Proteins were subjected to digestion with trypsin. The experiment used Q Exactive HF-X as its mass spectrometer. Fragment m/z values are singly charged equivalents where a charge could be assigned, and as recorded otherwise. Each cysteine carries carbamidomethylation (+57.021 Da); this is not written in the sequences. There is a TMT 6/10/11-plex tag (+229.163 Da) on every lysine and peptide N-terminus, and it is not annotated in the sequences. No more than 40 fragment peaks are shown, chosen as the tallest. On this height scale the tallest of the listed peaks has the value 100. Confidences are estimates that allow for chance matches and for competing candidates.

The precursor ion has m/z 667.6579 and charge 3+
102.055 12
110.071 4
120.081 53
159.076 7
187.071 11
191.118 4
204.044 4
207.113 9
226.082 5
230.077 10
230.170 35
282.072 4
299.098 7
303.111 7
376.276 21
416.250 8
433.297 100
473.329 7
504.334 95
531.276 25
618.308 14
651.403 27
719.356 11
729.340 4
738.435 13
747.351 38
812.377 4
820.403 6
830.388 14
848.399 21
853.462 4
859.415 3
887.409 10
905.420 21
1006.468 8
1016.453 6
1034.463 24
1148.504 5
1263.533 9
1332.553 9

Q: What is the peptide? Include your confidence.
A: WDSETGENDSFAGK
Estimated confidence: 99%

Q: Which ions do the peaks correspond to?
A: y2 at 433.30; y3 at 504.33; Imm-F at 120.08; b4 at 747.35; cleaved tag at 230.17; y4 at 651.40; b2 at 531.28; b7 at 1034.46; b5 at 848.40; y1 at 376.28; b6 at 905.42; b3 at 618.31; b5-18 at 830.39; y5 at 738.44; Imm-E at 102.06; a4 at 719.36; GE internal at 187.07; b6-18 at 887.41; ND internal at 230.08; b9 at 1263.53; b10-18 at 1332.55; b1 at 416.25; a7 at 1006.47; TG internal at 159.08; a5 at 820.40; b7-18 at 1016.45; b8 at 1148.50; y6 at 853.46; b4-18 at 729.34

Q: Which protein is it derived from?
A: WD repeat-containing protein 1 (WDR1, O75083), residues 349 to 362.

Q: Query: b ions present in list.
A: b1, b2, b3, b4, b5, b6, b7, b8 and b9.

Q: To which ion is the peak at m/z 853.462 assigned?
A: mz=853.462; ion=y6; description=the last 6 residues (DSFAGK), charge 1+